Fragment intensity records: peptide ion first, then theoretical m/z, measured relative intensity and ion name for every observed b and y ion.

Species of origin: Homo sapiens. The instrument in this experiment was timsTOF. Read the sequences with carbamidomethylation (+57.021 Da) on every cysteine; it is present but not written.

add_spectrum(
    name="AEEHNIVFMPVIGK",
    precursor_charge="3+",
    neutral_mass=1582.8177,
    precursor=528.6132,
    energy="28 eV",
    peaks=[(257.17, 100, "y5++"), (317.22, 39, "y3"), (416.29, 48, "y4"), (513.34, 98, "y5"), (581.23, 32, "b5"), (644.38, 32, "y6"), (694.32, 27, "b6"), (791.45, 55, "y7"), (793.38, 48, "b7"), (890.52, 26, "y8"), (940.45, 39, "b8"), (1071.49, 40, "b9")]
)

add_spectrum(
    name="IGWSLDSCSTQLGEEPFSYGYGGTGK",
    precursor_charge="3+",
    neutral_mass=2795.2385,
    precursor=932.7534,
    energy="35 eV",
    peaks=[(357.19, 24, "b3"), (362.20, 30, "y4"), (419.22, 35, "y5"), (444.22, 20, "b4"), (557.31, 45, "b5"), (567.27, 93, "y11++"), (582.29, 25, "y6"), (631.79, 35, "y12++"), (639.31, 36, "y7"), (672.34, 24, "b6"), (696.31, 47, "y13++"), (724.82, 100, "y14++"), (759.37, 42, "b7"), (781.36, 36, "y15++"), (802.37, 69, "y8"), (845.39, 40, "y16++"), (889.41, 22, "y9"), (919.40, 19, "b8"), (939.43, 30, "y18++"), (1006.43, 17, "b9"), (1036.47, 29, "y10"), (1062.96, 29, "y20++"), (1107.48, 24, "b10"), (1120.48, 25, "y21++"), (1133.53, 52, "y11"), (1220.53, 47, "y23++"), (1235.54, 9, "b11"), (1262.57, 39, "y12"), (1342.08, 33, "y25++"), (1348.62, 18, "b12"), (1391.61, 33, "y13"), (1405.64, 36, "b13"), (1448.63, 17, "y14"), (1534.68, 19, "b14"), (1561.72, 54, "y15"), (1663.73, 43, "b15")]
)

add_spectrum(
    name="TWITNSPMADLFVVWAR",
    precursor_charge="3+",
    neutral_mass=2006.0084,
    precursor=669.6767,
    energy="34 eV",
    peaks=[(432.24, 47, "y3"), (502.27, 48, "b4"), (531.30, 68, "y4"), (616.31, 34, "b5"), (630.37, 19, "y5"), (652.84, 100, "y11++"), (696.36, 53, "y12++"), (703.34, 48, "b6"), (777.44, 64, "y6"), (890.52, 33, "y7"), (931.43, 32, "b8"), (1005.55, 25, "y8"), (1076.59, 21, "y9"), (1117.50, 26, "b10"), (1230.58, 23, "b11")]
)

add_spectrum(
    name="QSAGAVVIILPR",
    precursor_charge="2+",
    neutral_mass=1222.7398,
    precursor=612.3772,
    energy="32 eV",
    peaks=[(287.14, 42, "b3"), (415.19, 61, "b5"), (498.34, 76, "y4"), (514.26, 84, "b6"), (611.42, 42, "y5"), (710.49, 100, "y6"), (809.56, 51, "y7"), (880.60, 42, "y8"), (937.62, 73, "y9"), (1008.66, 31, "y10"), (1095.69, 55, "y11")]
)

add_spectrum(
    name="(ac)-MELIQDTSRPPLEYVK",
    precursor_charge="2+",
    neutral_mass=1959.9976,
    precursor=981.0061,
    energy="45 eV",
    peaks=[(303.10, 71, "b2"), (416.18, 97, "b3"), (529.27, 94, "b4"), (657.33, 72, "b5"), (748.42, 100, "y6"), (845.48, 49, "y7"), (1116.54, 52, "b9"), (1189.66, 37, "y10"), (1304.68, 38, "y11"), (1432.74, 67, "y12")]
)